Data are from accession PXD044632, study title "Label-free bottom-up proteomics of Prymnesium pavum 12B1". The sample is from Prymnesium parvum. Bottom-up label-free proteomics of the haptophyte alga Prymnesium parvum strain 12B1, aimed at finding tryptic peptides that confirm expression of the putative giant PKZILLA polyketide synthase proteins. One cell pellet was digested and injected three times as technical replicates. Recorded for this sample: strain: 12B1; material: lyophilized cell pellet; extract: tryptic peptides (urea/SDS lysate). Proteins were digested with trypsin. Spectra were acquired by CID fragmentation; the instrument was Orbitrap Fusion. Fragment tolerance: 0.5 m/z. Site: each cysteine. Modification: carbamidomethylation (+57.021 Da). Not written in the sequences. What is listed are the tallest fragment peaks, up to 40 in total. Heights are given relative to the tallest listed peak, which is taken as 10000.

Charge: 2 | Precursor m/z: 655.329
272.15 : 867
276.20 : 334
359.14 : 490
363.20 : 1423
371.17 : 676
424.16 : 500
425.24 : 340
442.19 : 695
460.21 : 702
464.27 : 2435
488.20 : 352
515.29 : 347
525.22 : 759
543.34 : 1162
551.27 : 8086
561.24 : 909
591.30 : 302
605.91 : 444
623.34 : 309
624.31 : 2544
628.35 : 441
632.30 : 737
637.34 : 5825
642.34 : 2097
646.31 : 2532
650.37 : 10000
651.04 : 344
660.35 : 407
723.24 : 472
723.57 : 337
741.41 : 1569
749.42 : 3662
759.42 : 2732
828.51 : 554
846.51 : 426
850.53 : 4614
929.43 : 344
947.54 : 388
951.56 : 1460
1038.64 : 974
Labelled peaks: 276.20: y2 | 363.20: y3 | 464.27: y4 | 551.27: y5 | 650.37: y6 | 749.42: y7 | 850.53: y8 | 951.56: y9 | 1038.64: y10 | 605.91: y12++ | 272.15: b3 | 359.14: b4 | 460.21: b5 | 561.24: b6 | 660.35: b7 | 759.42: b8 | 846.51: b9 | 947.54: b10 | 442.19: b5-H2O | 543.34: b6-H2O | 642.34: b7-H2O | 741.41: b8-H2O | 828.51: b9-H2O | 929.43: b10-H2O | 646.31: prec-H2O++
Top candidate: VGDSTTVVSTSTR, 99%
Molecular formula: C52H92N16O23
Theoretical neutral mass: 1308.6521 Da
Bond coverage: 10 of 12
From protein: Aconitate hydratase B (AB1Y20_016560, A0AB34IB11)
Position in protein: 804-816
Organism: Prymnesium parvum
Measured neutral mass: 1308.643 Da